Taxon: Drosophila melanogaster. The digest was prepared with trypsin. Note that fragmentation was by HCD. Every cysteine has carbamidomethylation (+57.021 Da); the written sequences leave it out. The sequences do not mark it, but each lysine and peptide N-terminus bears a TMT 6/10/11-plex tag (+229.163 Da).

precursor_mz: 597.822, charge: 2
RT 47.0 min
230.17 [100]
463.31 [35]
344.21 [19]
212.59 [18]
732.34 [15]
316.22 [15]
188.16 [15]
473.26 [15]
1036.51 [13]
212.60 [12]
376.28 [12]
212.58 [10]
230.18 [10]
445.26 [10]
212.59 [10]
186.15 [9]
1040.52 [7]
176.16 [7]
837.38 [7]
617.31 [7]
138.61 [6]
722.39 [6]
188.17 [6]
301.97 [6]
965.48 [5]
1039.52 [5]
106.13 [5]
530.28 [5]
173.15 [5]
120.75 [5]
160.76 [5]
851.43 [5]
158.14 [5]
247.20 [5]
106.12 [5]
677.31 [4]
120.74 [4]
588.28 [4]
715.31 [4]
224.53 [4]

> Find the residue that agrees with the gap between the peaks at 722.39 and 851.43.
Peak-to-peak difference 129.04; matches glutamate (E), residue mass 129.04.

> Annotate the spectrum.
cleaved tag: 230.17
a1: 316.22
b1: 344.21
y1: 376.28
a2: 445.26
y2: 463.31
b2: 473.26
b3: 530.28
b4: 617.31
b5-17: 715.31
y5: 722.39
b5: 732.34
y6: 851.43

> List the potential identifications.
NEGSDSK (confident)

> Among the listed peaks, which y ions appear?
y1, y2, y5 and y6.

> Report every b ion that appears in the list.
b1, b2, b3, b4 and b5.

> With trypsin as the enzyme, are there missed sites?
There are none.

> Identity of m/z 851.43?
m/z 851.43, ion y6, the last 6 residues (EGSDSK), charge 1+.